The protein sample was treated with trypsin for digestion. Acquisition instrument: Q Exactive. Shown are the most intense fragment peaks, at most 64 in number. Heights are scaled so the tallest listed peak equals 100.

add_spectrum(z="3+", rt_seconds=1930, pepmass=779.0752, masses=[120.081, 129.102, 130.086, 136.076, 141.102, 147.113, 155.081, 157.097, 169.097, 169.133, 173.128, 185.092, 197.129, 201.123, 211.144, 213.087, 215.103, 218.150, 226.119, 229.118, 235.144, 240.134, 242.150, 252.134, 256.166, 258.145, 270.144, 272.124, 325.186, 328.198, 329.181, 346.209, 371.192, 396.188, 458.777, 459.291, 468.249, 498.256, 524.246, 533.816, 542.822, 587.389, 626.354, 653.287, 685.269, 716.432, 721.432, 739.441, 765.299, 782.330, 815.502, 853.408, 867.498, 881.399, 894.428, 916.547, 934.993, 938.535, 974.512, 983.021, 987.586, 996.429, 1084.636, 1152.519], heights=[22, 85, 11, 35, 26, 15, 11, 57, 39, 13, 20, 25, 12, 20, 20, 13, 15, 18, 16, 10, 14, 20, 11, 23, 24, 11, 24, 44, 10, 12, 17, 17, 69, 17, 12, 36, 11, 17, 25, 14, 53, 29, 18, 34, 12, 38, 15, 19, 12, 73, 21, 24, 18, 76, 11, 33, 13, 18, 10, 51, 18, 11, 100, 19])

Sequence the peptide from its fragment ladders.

Precursor (3+) at m/z 779.0752: neutral mass 2334.204 Da.

y series from the C-terminal end, starting value H2O + H+ (19.018):
y1 147.113: +128.095 = K
y2 218.150: +71.037 = A
y3 346.209: +128.059 = Q
y4 459.291: +113.082 = L/I
y5 587.389: +128.098 = K
y6 716.432: +129.043 = E
y7 815.502: +99.070 = V
y8 916.547: +101.045 = T
y9 987.586: +71.039 = A
y10 1084.636: +97.050 = P
Last y ion to whole peptide (MH+): 1250.58 = a gap of unknown composition

b series, reading in from the N-terminus, initial value a proton (1.007):
b 157.097: +156.090 = a gap that fits R, or G + V (order open)
b 256.166: +99.069 = V
b 371.192: +115.026 = D
b 468.249: +97.057 = P
b 894.428: +426.179 = a gap of unknown composition
b 1152.519: +258.091 = possibly E + E

Between the cleavages of b 1152.519 and y 1084.636, by the precursor mass: 99.06 = V

From these steps alone: (156.090 Da)VDP(426.179 Da)(258.091 Da)VPATVEKLQAK. Mass does not tell L from I, so L stands for either.

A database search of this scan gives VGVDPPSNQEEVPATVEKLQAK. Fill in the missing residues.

156.090 Da is VG, whose residues add up to 156.090.
426.179 Da is PSNQ, whose residues add up to 426.186.
258.091 Da is EE, whose residues add up to 258.085.
Whole peptide: calculated 2334.207 Da, measured 2334.204.

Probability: 99%
Assigned peaks:
a2 129.102
y1-NH3 130.086
internal PA-CO 141.102
y1 147.113
b2 157.097
internal PA 169.097
internal VP-CO 169.133
internal PS 185.092
internal VP 197.129
y2-NH3 201.123
internal DP 213.087
internal VD 215.103
y2 218.150
internal EV 229.118
internal EK-H2O 240.134
internal LQ 242.150
internal PAT-H2O 252.134
b3 256.166
internal EK 258.145
internal PAT 270.144
internal GVD 272.124
y3-H2O 328.198
y3-NH3 329.181
y3 346.209
b4 371.192
internal PPSN 396.188
y8²⁺ 458.777
y4 459.291
b5 468.249
internal PATVE 498.256
internal PPSNQ 524.246
y10-H2O²⁺ 533.816
y10²⁺ 542.822
y5 587.389
internal PATVEK 626.354
internal PPSNQE 653.287
y6 716.432
y7 815.502
b9 894.428
y8 916.547
y18-NH3²⁺ 974.512
y18²⁺ 983.021
y9 987.586
y10 1084.636
b11 1152.519